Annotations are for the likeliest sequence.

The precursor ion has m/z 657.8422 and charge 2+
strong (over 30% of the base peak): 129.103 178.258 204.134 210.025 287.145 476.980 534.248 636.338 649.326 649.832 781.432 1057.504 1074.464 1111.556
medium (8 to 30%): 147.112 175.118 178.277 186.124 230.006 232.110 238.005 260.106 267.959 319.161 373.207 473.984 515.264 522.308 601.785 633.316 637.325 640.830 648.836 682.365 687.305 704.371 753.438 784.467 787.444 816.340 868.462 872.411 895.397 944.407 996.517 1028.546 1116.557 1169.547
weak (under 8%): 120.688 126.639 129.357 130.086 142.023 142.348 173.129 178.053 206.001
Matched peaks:
y1-H2O	129.103
y1-NH3	130.086
y1	147.112
y2-H2O	186.124
y2	204.134
b2	287.145
y3	319.161
y5	534.248
y6	633.316
prec-H2O(2+)	648.836
prec-NH3(2+)	649.326
prec-NH3(2+)+i	649.832
b6	682.365
y7	704.371
a7	753.438
b7	781.432
b8	868.462
b9	996.517
y10	1028.546
b10	1111.556
Peptide candidates:
* [Carbamyl]-SRPLNAVSQDGK	leaning, 75%
* anything else	doubtful, 25%

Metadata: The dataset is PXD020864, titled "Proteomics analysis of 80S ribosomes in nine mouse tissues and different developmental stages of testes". Source species: Mus musculus. The sample: material: testis; time: 4 weeks postnatal; extract: 80S ribosome (monosome) proteins. For digestion, trypsin was used. Data were collected with HCD fragmentation on Orbitrap Fusion Lumos.